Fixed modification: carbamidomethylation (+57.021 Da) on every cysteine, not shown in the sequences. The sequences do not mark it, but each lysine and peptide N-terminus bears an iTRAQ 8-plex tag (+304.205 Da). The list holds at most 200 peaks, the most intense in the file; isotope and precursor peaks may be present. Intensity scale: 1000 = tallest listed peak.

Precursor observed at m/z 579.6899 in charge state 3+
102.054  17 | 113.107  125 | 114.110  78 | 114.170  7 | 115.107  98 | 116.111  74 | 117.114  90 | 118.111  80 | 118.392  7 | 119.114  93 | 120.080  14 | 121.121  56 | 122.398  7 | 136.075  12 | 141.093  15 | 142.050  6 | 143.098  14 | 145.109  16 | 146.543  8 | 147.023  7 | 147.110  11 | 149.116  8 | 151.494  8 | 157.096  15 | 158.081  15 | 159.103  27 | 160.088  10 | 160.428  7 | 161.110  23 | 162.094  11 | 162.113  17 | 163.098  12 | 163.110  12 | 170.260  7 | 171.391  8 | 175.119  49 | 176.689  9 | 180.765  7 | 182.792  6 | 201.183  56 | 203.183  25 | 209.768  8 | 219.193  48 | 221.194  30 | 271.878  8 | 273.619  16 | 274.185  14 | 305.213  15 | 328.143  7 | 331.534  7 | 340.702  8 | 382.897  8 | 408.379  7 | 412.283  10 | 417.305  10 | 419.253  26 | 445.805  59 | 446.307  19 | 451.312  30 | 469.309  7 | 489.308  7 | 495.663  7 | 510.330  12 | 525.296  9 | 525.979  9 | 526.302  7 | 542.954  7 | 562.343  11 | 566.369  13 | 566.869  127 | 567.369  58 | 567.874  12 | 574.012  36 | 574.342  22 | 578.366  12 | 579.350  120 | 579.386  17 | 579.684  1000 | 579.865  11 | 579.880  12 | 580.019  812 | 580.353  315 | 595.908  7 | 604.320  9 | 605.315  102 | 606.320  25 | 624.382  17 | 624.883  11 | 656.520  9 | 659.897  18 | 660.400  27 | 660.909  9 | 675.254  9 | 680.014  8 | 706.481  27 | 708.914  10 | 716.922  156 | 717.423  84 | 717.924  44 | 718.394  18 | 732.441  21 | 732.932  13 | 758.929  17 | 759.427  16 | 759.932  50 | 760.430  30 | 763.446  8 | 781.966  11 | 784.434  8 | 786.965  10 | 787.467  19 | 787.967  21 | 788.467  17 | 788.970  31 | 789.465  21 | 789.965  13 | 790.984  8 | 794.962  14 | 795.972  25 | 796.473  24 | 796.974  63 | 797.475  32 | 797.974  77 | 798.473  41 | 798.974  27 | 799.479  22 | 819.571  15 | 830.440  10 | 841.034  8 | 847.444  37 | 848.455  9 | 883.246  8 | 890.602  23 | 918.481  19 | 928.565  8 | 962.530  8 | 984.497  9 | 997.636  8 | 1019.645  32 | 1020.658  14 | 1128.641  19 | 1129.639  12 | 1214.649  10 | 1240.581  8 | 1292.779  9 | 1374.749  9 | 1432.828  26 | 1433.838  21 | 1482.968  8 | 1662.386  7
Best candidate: NADIEALKVR
Estimated confidence: secure, 99%
Lower-ranked matches: none in contention
Monoisotopic mass: 1736.0406 Da; Error: +4.2 ppm; Bond coverage: 9 of 9
Ion assignments: 579.684 parent^3+; 580.019 parent^3+ iso1; 580.353 parent^3+ iso2; 566.869 y7^2+; 113.107 tag reporter; 605.315 b3; 115.107 tag reporter; 119.114 tag reporter; 117.114 tag reporter; 118.111 tag reporter; 114.110 tag reporter; 116.111 tag reporter; 445.805 y5^2+; 567.369 y7^2+ iso1; 121.121 tag reporter; 175.119 y1; 847.444 b5; 574.012 parent-NH3^3+; 1019.645 y6; 660.400 y9^2+ iso1; 706.481 y3; 419.253 b1; 606.320 b3 iso1; 890.602 y5; 574.342 parent-NH3^3+ iso1; 732.441 b8^2+; 918.481 b6; 446.307 y5^2+ iso1; 659.897 y9^2+; 718.394 b4; 102.054 E immonium; 624.382 y8^2+; 305.213 cleaved tag; 819.571 y4; 274.185 y2; 1020.658 y6 iso1; 732.932 b8^2+ iso1; 567.874 y7^2+ iso2; 510.330 y6^2+; 624.883 y8^2+ iso1; 781.966 b9^2+; 848.455 b5 iso1; 660.909 y9^2+ iso2

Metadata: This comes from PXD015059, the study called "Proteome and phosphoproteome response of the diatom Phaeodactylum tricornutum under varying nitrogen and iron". The sample comes from Phaeodactylum tricornutum. The sample: material: cells; fraction: fraction 4. Instrument = LTQ Orbitrap Velos.